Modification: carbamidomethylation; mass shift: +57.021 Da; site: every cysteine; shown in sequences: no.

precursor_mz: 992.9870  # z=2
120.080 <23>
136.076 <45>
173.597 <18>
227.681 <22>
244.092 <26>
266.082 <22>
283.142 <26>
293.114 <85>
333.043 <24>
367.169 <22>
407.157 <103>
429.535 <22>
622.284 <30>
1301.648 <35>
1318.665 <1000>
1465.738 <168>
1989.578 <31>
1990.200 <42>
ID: YENLFPEFAQSLELER (confidence 0.90)
Chemical formula: C91H133N21O29
Theoretical neutral mass: 1983.9578 Da
Precursor mass error: +0.8 ppm
Share of listed intensity explained: 85%
Bonds covered: 4 of 15
Precursor neutral mass: 1983.959 Da
Residues whose order the peaks leave open: Y1-E2, P6-R16
What each peak is:
y11	1318.665
y12	1465.738
b2	293.114
b3	407.157
y11-NH3	1301.648
int(EN)	244.092
F immonium	120.080
Y immonium	136.076

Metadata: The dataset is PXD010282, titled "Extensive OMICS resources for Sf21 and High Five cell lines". Organisms in this study: Spodoptera frugiperda and Trichoplusia ni. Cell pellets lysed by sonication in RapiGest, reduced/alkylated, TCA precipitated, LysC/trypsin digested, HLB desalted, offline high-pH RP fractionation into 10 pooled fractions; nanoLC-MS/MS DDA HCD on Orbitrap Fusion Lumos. The sample: strain: High Five; material: cells; extract: tryptic peptides, high pH reversed-phase prefractionated; method: MaxQuant Andromeda peak list, HCD FTMS. Enzymatic digestion was performed using trypsin. Where isotope peaks gave a fragment's charge, it was converted to its singly charged m/z.